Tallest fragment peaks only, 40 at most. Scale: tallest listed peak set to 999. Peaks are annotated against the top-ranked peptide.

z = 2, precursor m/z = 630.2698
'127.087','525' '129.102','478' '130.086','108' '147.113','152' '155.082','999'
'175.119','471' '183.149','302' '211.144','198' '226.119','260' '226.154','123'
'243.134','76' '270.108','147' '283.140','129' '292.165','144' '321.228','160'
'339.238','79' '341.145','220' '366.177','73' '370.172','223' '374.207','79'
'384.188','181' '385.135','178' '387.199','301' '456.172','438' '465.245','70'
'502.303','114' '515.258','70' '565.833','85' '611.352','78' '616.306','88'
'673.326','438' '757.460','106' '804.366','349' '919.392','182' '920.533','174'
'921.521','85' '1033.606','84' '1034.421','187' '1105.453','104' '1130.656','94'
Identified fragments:
127.087 a2
155.082 b2
175.119 y1
226.119 b3
341.145 b4
370.172 y3-17
384.188 int. GTQP
387.199 y3
456.172 b5
515.258 y4
616.306 y5
673.326 y6
804.366 y7
919.392 y8
1034.421 y9
1105.453 y10
Ranking:
- [Delta:H(2)C(2)]-AGADDMGTQPDR | high, 90%
Precursor mass error: +0.2 ppm | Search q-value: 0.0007 | Neutral mass: 1258.525 Da | Residues the ladder does not order: A1-G2, P10-D11

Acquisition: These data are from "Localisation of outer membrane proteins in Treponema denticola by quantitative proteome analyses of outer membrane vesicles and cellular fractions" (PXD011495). Taxon: Treponema denticola ATCC 35405. Sample conditions: strain: ATCC 35405. Proteins were subjected to digestion with trypsin. Measured on Q Exactive.